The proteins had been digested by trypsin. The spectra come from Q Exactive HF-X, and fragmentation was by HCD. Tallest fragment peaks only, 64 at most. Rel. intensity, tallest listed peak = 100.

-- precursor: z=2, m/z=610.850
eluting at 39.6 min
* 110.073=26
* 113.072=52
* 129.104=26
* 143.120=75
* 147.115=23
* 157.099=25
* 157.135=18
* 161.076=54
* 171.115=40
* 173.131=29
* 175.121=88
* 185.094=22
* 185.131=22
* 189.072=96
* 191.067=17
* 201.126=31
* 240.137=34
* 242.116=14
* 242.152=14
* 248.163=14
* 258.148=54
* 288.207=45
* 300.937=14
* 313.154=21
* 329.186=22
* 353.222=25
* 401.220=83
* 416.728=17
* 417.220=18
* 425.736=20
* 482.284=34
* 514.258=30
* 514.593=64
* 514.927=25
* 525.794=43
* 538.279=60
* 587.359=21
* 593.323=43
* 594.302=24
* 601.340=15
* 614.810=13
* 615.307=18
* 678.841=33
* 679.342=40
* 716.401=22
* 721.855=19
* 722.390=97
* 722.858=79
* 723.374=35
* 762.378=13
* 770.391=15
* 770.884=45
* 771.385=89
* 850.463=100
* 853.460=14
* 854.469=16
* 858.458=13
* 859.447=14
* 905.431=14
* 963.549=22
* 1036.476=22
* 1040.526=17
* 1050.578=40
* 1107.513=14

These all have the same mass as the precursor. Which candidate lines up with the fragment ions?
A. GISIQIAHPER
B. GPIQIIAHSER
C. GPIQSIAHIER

GISIQIAHPER, choice A.

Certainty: very high
Ion assignments: [(850.463, "y7"), (175.121, "y1"), (401.220, "y3"), (143.120, "a2"), (538.279, "y4"), (258.148, "b3"), (525.794, "y9^2"), (171.115, "b2"), (1050.578, "y9"), (240.137, "b3-18"), (110.073, "imm. H"), (353.222, "b4-18"), (963.549, "y8"), (329.186, "int. SIQ"), (425.736, "y7^2"), (417.220, "y7-17^2"), (416.728, "y7-18^2")]